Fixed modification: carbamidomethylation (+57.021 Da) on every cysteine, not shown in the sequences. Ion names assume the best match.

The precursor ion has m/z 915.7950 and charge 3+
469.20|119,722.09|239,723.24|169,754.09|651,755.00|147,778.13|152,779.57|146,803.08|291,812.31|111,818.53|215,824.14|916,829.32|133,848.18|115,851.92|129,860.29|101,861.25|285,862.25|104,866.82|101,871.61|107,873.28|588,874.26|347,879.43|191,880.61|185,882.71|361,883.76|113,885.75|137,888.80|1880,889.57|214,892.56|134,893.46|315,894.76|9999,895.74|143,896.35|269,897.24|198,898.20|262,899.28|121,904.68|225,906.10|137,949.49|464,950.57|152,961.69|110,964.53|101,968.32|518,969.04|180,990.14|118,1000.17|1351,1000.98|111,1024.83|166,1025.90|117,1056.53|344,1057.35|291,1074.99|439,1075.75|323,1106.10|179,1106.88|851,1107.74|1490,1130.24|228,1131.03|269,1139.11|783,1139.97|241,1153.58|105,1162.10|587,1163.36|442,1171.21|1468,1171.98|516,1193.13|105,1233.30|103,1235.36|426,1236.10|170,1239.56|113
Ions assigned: {"y14(2+)": 754.09, "y17(2+) +IYD": 949.49, "y18(2+) +T": 1000.17, "y19(2+) +I": 1056.53, "y21(2+) +QT": 1171.21, "y22(2+) +K": 1235.36, "y22(3+)": 824.14, "y20(2+) or b19(2+)": 1106.88}
Rank 1: M(ox)EKQTITIYDVAREANVSM(ox)ATVSR
How sure: near certain
Modified residues: oxidation on M1 and oxidation on M19; Elemental formula: C114H193N33O41S2; Mass error: +5.8 ppm; Explained intensity: 20%; Cleavages seen: 6 of 23; From protein: Catabolite control protein A (C8U37_109115, A0A2T5IKK2)

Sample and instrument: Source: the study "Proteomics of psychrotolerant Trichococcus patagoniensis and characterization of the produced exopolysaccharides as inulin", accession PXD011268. The sample material stems from Trichococcus patagoniensis. Conditions of this sample: strain: DSM 18806T; material: cells; treatment: growth at 0 °C; extract: French press lysate, in-gel tryptic digest; fraction: gel slice c. Protease: trypsin. Fragmentation by CID; spectra measured on LTQ Orbitrap. Fragment m/z values are accurate only to about 0.5.